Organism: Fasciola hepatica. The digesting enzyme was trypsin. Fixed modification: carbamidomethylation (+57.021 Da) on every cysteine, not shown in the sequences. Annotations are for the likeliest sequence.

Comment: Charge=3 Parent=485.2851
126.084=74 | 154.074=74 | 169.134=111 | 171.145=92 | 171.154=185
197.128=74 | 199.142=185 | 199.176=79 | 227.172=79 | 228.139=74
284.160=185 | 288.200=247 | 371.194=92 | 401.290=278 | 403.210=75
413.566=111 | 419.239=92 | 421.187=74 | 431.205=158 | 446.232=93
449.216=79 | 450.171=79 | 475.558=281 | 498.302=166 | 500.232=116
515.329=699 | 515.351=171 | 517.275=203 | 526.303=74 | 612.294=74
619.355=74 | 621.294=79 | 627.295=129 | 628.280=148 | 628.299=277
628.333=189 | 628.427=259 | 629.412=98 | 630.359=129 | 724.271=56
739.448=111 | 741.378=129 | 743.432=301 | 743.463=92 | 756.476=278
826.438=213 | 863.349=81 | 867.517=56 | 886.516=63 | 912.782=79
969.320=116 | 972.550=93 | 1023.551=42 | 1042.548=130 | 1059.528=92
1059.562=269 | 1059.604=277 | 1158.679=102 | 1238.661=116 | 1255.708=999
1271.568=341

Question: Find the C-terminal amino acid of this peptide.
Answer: Arginine, written R.

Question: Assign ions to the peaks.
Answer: 288.20: y(2) +LR | 401.29: y(3) +L | 515.33: y(4) +N | 756.48: y(6) +QL | 972.55: y(8) +SE | 1059.56: y(9) +S | 1255.71: y(11) +PV | 419.24: y(11)+++ | 199.14: b(2) +VV | 826.44: b(8) | 498.30: y(4)-NH3 | 739.45: y(6)-NH3 | 867.52: y(7)-H2O | 1042.55: y(9)-NH3 | 1238.66: y(11)-NH3 | 619.36: y(11)-H2O++ | 284.16: internal-PVS | 371.19: internal-EQL | 628.30: internal-PVSSEQ

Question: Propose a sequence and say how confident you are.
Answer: VVPVSSEQLNLLR
Chance of being right: 99%